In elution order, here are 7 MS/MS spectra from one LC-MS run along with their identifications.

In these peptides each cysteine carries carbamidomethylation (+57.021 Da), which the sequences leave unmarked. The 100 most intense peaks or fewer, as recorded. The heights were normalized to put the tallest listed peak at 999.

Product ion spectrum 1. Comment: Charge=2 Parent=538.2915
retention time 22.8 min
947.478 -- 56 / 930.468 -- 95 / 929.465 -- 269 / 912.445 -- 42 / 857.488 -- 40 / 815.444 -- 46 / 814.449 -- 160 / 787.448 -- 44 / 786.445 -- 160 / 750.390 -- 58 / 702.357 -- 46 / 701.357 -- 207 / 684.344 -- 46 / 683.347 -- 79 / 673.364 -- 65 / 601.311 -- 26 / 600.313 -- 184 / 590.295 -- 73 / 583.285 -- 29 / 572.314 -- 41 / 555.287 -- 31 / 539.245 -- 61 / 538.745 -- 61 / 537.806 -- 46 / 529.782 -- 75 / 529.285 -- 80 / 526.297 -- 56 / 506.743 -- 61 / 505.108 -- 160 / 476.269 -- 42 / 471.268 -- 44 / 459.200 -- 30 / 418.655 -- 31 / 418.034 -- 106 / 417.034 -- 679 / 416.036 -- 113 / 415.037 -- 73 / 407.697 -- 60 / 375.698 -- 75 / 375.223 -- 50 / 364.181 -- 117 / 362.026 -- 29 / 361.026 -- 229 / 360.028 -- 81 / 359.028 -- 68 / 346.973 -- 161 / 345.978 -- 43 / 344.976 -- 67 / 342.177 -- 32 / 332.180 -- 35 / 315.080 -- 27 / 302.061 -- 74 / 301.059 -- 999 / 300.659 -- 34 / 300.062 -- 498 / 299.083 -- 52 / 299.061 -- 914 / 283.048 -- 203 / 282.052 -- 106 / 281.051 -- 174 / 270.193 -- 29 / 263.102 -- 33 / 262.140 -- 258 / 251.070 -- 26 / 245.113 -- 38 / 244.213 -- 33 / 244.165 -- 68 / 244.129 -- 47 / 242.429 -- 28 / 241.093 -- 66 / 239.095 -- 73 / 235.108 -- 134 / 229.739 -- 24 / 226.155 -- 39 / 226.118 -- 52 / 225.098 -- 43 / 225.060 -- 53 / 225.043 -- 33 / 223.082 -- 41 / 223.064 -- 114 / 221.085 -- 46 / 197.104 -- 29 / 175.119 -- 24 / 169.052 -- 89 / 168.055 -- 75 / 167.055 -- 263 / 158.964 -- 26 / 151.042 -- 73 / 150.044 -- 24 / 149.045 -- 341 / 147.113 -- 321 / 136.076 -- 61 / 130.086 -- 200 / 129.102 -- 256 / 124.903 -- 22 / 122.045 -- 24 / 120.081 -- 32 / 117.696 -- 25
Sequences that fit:
#1 RISNETLDK	high
Mods: none; Elemental formula: C44H78N14O17; Precursor error: +1.4 ppm; Intensity explained: 28%; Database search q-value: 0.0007; Protein's organism: Entamoeba histolytica
Fragment ions: 129.102 y1-H2O | 130.086 y1-NH3 | 147.113 y1 | 244.129 y2-H2O | 245.113 y2-NH3 | 262.140 y2 | 270.193 b2 | 300.659 b5++ | 342.177 b6-H2O++ | 375.223 y3 | 471.268 b4 | 476.269 y4 | 529.285 p-H2O++ | 529.782 p-H2O++ isotope | 572.314 a5 | 583.285 b5-NH3 | 600.313 b5 | 601.311 b5 isotope | 673.364 a6 | 683.347 b6-H2O | 684.344 b6-H2O isotope | 701.357 b6 | 702.357 b6 isotope | 786.445 a7 | 787.448 a7 isotope | 814.449 b7 | 912.445 b8-NH3 | 929.465 b8 | 930.468 b8 isotope

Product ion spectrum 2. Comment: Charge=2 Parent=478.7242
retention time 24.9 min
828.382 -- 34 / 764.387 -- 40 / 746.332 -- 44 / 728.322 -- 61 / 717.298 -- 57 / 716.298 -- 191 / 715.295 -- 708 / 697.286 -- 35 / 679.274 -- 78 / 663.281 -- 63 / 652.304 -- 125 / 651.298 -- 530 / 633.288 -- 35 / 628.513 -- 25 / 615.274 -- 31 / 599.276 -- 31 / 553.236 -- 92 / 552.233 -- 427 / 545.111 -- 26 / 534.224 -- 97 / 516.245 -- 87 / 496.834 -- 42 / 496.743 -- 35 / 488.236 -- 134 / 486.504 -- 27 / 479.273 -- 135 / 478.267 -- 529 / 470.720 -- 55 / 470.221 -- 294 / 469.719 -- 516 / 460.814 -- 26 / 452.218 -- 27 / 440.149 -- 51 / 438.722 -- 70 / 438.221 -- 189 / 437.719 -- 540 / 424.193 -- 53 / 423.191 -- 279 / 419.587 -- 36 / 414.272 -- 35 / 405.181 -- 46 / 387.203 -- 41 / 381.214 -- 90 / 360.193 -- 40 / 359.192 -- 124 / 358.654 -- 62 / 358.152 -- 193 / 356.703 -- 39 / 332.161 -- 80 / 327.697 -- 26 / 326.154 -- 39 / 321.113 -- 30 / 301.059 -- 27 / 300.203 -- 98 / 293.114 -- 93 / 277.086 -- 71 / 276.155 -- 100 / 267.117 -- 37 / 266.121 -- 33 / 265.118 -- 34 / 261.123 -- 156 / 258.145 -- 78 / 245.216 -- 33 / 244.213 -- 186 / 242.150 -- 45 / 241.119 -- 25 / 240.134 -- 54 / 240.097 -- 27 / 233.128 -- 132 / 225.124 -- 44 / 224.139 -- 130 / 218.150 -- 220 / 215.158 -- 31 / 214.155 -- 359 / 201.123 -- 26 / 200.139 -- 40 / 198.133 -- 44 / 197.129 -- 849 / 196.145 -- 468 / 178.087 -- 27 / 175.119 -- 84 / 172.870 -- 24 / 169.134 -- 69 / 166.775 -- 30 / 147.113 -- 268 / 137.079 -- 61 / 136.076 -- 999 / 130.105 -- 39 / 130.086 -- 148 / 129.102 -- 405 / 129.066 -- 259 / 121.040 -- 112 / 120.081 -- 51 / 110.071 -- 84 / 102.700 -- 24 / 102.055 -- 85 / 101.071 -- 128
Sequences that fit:
#1 QIYEM(ox)EK	high
Mods: oxidation on M5; Elemental formula: C41H65N9O15S; Precursor error: +1.8 ppm; Intensity explained: 58%; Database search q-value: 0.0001; Protein's organism: Entamoeba histolytica
Fragment ions: 101.071 a1 | 102.055 E immonium | 129.102 y1-H2O | 130.086 y1-NH3 | 130.105 y1-H2O isotope | 136.076 Y immonium | 137.079 Y immonium isotope | 147.113 y1 | 214.155 a2 | 215.158 a2 isotope | 224.139 b2-H2O | 225.124 b2-NH3 | 242.150 b2 | 258.145 y2-H2O | 265.118 int(YE-CO) | 276.155 y2 | 277.086 int(EM(ox)) | 293.114 int(YE) | 326.154 y5-CH4SO++ | 358.152 y5++ | 358.654 y5++ isotope | 359.192 y3-CH4SO | 360.193 y3-CH4SO isotope | 387.203 b3-H2O | 405.181 y3-H2O | 423.191 y3 | 424.193 y3 isotope | 440.149 int(YEM(ox)) | 469.719 p-H2O++ | 470.221 p-H2O++ isotope | 470.720 p-H2O++ 2nd isotope | 488.236 y4-CH4SO | 516.245 b4-H2O | 534.224 y4-H2O | 552.233 y4 | 553.236 int(IYEM(ox)) | 651.298 y5-CH4SO | 652.304 y5-CH4SO isotope | 663.281 b5-H2O | 697.286 y5-H2O | 715.295 y5 | 716.298 y5 isotope | 717.298 y5 2nd isotope | 746.332 b6-CH4SO | 764.387 y6-CH4SO | 828.382 y6

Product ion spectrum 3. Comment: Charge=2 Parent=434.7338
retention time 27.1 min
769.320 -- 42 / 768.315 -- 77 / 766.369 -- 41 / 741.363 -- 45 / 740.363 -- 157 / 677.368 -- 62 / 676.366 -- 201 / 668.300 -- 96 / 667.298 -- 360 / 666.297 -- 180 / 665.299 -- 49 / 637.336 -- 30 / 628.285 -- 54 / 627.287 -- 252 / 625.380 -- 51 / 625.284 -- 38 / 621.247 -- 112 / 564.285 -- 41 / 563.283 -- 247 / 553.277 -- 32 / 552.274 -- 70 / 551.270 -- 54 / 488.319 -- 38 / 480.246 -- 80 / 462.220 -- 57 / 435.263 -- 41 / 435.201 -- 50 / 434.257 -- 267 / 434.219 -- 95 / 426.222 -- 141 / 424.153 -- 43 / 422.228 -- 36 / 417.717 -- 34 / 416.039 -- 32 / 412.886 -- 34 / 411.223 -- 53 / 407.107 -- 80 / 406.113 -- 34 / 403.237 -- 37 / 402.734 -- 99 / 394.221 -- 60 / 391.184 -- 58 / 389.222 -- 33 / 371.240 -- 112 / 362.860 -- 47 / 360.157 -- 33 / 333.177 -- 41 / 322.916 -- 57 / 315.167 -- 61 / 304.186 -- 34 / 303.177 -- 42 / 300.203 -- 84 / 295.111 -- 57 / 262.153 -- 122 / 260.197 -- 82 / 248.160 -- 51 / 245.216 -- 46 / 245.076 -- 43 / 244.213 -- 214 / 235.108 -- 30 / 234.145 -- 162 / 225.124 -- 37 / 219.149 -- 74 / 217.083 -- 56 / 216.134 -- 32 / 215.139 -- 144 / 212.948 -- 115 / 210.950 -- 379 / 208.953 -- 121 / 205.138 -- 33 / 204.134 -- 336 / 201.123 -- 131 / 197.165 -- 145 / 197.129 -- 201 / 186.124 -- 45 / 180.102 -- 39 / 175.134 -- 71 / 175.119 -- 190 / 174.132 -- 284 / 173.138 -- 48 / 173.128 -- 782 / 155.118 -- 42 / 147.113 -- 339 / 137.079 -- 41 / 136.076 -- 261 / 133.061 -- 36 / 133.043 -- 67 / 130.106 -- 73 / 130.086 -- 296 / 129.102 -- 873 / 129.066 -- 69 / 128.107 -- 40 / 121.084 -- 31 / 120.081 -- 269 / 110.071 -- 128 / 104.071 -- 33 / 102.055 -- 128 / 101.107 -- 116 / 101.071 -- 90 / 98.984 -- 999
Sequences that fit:
#1 KIM(ox)FEGK	high
Mods: oxidation on M3; Elemental formula: C39H65N9O11S; Precursor error: +0.7 ppm; Intensity explained: 33%; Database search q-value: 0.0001; Protein's organism: Entamoeba histolytica
Fragment ions: 101.107 a1 | 102.055 E immonium | 120.081 F immonium | 121.084 F immonium isotope | 129.102 y1-H2O | 130.086 y1-NH3 | 130.106 y1-H2O isotope | 147.113 y1 | 186.124 y2-H2O | 204.134 y2 | 205.138 y2 isotope | 315.167 y3-H2O | 333.177 y3 | 389.222 b3 | 402.734 p-CH4SO++ | 403.237 p-CH4SO++ isotope | 426.222 p-NH3++ | 480.246 y4 | 563.283 y5-CH4SO | 564.285 y5-CH4SO isotope | 627.287 y5 | 628.285 y5 isotope | 676.366 y6-CH4SO | 677.368 y6-CH4SO isotope | 740.363 y6 | 741.363 y6 isotope

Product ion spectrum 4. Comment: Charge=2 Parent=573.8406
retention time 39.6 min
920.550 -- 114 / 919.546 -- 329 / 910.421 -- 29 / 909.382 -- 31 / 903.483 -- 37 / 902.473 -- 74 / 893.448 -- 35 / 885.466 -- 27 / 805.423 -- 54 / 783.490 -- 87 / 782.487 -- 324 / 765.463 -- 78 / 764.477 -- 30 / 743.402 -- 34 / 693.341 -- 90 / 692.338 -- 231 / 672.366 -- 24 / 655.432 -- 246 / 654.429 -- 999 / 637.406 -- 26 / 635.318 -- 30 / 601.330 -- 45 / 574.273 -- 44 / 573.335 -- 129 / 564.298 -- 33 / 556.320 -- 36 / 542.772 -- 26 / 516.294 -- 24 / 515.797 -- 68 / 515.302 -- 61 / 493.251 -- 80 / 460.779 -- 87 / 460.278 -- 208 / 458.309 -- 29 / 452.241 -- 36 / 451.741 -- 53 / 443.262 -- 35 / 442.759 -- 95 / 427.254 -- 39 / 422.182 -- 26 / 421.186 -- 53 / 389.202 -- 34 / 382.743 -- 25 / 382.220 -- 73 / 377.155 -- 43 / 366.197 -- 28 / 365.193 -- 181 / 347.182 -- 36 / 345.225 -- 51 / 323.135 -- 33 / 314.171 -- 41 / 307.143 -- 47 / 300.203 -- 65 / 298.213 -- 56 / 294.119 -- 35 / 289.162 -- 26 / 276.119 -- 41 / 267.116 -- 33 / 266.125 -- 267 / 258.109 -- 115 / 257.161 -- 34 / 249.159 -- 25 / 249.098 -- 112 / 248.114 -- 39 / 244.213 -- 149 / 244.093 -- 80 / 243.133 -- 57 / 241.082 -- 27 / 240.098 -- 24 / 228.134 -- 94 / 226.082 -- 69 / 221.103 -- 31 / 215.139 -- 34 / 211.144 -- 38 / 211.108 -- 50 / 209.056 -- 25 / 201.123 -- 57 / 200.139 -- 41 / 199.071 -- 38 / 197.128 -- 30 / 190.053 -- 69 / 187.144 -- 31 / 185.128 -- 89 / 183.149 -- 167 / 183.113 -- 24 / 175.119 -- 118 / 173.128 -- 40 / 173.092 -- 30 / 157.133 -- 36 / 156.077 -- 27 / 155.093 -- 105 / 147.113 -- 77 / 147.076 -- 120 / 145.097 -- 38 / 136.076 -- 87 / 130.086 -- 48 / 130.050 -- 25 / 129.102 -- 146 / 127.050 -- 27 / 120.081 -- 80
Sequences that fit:
#1 VQHQPVLGLR	high
Mods: none; Elemental formula: C51H87N17O13; Precursor error: -0.2 ppm; Intensity explained: 42%; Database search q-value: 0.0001; Protein's organism: Entamoeba histolytica
Fragment ions: 175.119 y1 | 200.139 a2 | 211.108 b2-NH3 | 228.134 b2 | 345.225 y3 | 347.182 b3-H2O | 365.193 b3 | 366.197 b3 isotope | 458.309 y4 | 460.278 y8++ | 460.779 y8++ isotope | 493.251 b4 | 515.797 y9-NH3++ | 516.294 y9-NH3++ isotope | 637.406 y6-NH3 | 654.429 y6 | 655.432 y6 isotope | 765.463 y7-NH3 | 782.487 y7 | 783.490 y7 isotope | 919.546 y8 | 920.550 y8 isotope

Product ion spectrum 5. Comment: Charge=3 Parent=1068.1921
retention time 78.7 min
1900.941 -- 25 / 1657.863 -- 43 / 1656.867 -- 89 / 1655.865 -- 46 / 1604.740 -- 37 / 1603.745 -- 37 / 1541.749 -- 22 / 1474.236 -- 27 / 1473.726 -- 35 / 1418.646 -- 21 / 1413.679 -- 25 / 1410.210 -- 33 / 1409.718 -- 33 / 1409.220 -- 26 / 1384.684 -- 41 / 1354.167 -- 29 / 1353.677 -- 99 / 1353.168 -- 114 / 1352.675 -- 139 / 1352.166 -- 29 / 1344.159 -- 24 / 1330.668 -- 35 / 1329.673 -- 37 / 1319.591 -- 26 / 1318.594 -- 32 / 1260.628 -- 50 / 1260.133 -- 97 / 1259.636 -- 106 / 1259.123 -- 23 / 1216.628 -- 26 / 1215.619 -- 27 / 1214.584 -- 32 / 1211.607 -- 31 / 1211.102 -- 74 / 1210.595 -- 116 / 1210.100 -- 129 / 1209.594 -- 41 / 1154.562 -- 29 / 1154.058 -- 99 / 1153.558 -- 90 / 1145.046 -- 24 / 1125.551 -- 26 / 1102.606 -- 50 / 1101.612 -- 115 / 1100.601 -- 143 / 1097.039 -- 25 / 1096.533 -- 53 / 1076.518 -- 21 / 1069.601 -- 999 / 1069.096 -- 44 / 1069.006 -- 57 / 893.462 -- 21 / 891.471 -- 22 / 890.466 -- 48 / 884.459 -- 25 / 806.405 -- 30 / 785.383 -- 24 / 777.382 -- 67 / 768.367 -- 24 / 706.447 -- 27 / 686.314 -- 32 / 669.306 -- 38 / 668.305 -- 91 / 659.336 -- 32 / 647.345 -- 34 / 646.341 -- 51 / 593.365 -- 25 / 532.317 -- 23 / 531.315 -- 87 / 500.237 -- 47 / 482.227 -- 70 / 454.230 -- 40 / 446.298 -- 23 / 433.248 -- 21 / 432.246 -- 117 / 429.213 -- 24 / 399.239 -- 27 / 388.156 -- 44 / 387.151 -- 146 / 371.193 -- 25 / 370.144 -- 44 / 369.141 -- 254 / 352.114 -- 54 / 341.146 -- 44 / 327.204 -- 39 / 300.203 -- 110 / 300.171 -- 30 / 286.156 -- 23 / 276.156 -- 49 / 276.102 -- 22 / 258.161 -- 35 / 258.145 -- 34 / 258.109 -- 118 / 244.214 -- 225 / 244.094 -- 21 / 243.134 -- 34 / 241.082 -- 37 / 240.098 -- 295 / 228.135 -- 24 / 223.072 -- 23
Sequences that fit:
#1 EQEIWVINYQDEPTKNDPILMDVGVEK	high
Mods: none; Elemental formula: C142H220N34O48S; Precursor error: +0.1 ppm; Intensity explained: 44%; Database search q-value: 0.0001
Fragment ions: 228.135 int(IN) | 240.098 b2-H2O | 241.082 b2-NH3 | 243.134 int(EI) | 244.094 int(QD) | 258.109 b2 | 258.145 y2-H2O | 258.161 int(WV-CO) | 276.156 y2 | 286.156 int(WV) | 300.171 int(IW) | 327.204 int(VIN) | 369.141 b3-H2O | 370.144 b3-H2O isotope | 371.193 int(QEI) | 387.151 b3 | 388.156 b3 isotope | 399.239 int(IWV) | 429.213 int(EIW) | 432.246 y4 | 433.248 y4 isotope | 482.227 b4-H2O | 500.237 b4 | 531.315 y5 | 532.317 y5 isotope | 646.341 y6 | 647.345 y6 isotope | 668.305 b5-H2O | 669.306 b5-H2O isotope | 686.314 b5 | 777.382 y7 | 785.383 b6 | 890.466 y8 | 891.471 y8 isotope | 1100.601 y10 | 1101.612 y10 isotope | 1102.606 y10 2nd isotope | 1209.594 y21++ | 1215.619 y11 | 1216.628 y11 isotope | 1259.123 y22++ | 1329.673 y12 | 1330.668 y12 isotope | 1352.166 y23++ | 1418.646 b11 | 1655.865 y15 | 1656.867 y15 isotope | 1657.863 y15 2nd isotope

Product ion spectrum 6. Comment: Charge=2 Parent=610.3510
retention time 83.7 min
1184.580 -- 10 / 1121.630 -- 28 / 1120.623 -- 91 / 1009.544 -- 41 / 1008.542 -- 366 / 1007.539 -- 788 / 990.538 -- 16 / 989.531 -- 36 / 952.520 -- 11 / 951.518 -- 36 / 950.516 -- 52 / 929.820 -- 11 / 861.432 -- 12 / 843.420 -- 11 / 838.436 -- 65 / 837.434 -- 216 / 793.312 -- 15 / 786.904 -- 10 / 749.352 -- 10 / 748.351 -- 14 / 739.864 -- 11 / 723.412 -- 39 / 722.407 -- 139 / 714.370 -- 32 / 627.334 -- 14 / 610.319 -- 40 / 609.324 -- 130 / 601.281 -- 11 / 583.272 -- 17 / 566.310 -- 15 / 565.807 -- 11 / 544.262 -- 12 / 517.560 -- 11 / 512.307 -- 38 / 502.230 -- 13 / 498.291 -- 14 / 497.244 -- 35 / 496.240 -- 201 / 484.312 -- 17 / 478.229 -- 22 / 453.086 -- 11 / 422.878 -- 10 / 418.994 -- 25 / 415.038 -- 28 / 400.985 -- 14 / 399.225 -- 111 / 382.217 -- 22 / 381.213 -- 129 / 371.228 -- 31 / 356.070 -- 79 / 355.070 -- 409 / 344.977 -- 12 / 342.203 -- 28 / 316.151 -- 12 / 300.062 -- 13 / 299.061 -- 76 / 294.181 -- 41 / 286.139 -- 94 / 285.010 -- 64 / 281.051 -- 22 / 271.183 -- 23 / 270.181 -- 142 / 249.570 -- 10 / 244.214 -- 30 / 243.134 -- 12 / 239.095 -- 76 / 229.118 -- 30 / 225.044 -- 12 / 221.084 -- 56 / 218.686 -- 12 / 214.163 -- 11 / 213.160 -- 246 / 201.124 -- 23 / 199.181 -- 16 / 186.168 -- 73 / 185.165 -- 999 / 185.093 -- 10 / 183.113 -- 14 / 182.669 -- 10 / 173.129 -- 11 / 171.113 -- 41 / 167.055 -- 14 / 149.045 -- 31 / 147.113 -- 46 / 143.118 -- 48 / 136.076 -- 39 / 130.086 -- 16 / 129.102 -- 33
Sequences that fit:
#1 VIGLDLIDSFK	high
Mods: none; Elemental formula: C57H94N12O17; Precursor error: +1.2 ppm; Intensity explained: 73%; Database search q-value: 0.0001
Fragment ions: 129.102 y1-H2O | 130.086 y1-NH3 | 143.118 int(IG-CO) | 147.113 y1 | 171.113 int(IG) | 185.165 a2 | 186.168 a2 isotope | 201.124 int(LD-CO) | 213.160 b2 | 214.163 b2 isotope | 229.118 int(LD) | 270.181 b3 | 271.183 b3 isotope | 286.139 int(GLD) | 294.181 y2 | 316.151 int(IDS) | 342.203 int(LDL) | 381.213 y3 | 382.217 y3 isotope | 399.225 int(IGLD) | 478.229 y4-H2O | 496.240 y4 | 497.244 y4 isotope | 498.291 b5 | 722.407 y6 | 723.412 y6 isotope | 837.434 y7 | 838.436 y7 isotope | 950.516 y8 | 951.518 y8 isotope | 952.520 y8 2nd isotope | 989.531 y9-H2O | 990.538 y9-H2O isotope | 1007.539 y9 | 1008.542 y9 isotope | 1009.544 y9 2nd isotope | 1120.623 y10 | 1121.630 y10 isotope

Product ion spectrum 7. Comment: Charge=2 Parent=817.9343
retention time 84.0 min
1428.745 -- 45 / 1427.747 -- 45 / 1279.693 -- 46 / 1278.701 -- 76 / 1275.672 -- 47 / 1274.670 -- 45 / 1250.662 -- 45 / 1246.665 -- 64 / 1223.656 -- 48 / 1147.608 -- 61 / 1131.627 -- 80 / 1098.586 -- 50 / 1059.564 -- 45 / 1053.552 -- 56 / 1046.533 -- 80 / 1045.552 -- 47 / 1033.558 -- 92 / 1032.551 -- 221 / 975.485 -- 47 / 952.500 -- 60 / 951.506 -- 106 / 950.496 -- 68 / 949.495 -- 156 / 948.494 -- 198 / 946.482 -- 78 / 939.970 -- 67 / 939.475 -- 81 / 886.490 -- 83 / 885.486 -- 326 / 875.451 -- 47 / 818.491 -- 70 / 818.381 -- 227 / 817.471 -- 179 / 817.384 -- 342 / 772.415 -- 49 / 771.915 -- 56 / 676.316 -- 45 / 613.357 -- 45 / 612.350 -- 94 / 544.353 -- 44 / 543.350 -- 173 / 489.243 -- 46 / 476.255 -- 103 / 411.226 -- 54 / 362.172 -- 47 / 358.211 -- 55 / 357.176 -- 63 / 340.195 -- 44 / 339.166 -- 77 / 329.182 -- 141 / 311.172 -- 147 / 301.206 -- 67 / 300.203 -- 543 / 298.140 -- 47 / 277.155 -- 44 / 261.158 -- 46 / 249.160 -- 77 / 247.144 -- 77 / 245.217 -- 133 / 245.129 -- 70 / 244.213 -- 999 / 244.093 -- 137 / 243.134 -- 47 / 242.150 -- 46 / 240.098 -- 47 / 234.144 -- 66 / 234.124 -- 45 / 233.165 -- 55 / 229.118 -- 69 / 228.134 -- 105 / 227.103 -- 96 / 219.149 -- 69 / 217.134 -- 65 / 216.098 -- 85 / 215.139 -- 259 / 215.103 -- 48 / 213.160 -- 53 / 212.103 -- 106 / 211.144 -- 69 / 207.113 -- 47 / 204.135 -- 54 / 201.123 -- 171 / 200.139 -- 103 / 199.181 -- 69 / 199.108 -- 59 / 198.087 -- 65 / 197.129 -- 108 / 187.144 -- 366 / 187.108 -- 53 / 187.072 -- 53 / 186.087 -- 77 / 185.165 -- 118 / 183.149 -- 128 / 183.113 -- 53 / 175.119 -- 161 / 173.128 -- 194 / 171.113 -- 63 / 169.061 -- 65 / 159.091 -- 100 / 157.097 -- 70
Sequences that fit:
#1 EGGIFVFPNMPVISK	high
Mods: none; Elemental formula: C77H119N17O20S; Precursor error: +0.2 ppm; Intensity explained: 18%; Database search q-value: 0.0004; Protein's organism: Entamoeba histolytica
Fragment ions: 169.061 b2-H2O | 187.072 b2 | 216.098 a3 | 234.144 y2 | 244.093 b3 | 329.182 a4 | 339.166 b4-H2O | 357.176 b4 | 543.350 y5 | 544.353 y5 isotope | 885.486 y8 | 886.490 y8 isotope | 1032.551 y9 | 1033.558 y9 isotope | 1131.627 y10 | 1278.701 y11 | 1279.693 y11 isotope

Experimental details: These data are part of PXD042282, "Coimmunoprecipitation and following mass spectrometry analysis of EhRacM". Sample organism: Entamoeba histolytica HM-1:IMSS. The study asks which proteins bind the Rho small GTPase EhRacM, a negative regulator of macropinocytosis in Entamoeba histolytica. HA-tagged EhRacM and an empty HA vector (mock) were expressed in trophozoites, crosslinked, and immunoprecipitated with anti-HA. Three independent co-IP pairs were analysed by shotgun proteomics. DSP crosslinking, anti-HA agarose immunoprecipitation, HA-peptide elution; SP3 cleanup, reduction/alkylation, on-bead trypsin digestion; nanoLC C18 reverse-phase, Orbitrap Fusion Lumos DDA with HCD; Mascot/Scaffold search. Experimental condition: strain: HM-1:IMSS; material: trophozoites; genotype: empty vector (pEhEx-HA mock); treatment: DSP crosslinking; medium: BIS medium; extract: anti-HA co-immunoprecipitation eluate. Protease used: trypsin. Data acquired on Orbitrap Fusion Lumos.